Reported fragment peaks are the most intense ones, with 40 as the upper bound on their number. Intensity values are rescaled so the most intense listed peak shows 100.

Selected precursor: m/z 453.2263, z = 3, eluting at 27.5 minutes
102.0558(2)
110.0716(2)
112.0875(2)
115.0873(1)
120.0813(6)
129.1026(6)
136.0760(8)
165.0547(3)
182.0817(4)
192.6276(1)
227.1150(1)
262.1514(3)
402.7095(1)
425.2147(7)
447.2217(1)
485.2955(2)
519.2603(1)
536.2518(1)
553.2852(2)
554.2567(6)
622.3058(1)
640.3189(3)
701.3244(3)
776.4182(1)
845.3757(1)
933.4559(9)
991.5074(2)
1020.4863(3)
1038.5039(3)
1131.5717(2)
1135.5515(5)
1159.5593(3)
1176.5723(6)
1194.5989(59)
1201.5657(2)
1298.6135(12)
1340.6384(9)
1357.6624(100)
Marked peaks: 182.0817: y1, 425.2147: y3, 554.2567: y4, 701.3244: y5, 845.3757: y7, 1201.5657: y10, 192.6276: b3^2, 402.7095: b7^2, 933.4559: b8, 1020.4863: b9, 1176.5723: b10, 536.2518: y4-H2O, 553.2852: b5-NH3, 640.3189: b6-NH3, 1159.5593: b10-NH3, 447.2217: parent-H2O^3, 1357.6624: parent, 102.0558: immonium E, 112.0875: immonium R-NH3, 120.0813: immonium F, 136.0760: immonium Y
Assignment: RAREGSFESRY
Assignment confidence: 99%
PTMs: none | Molecular formula: C57H88N20O19 | Precursor error: +2.7 ppm | Cleavages seen: 8 of 10 | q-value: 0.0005 | Source protein: 1-phosphatidylinositol 4,5-bisphosphate phosphodiesterase gamma-1 (PLCG1, P19174) | Protein positions: 1243-1253 | Organism: Homo sapiens | Order not shown by the fragments: A2-R3, G5-S6

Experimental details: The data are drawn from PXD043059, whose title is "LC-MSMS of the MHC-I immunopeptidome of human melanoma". The material is from Homo sapiens. Sample details: extract: MHC class I immunoprecipitated peptides. Protease: none. Tandem mass spectra were obtained on orbitrap.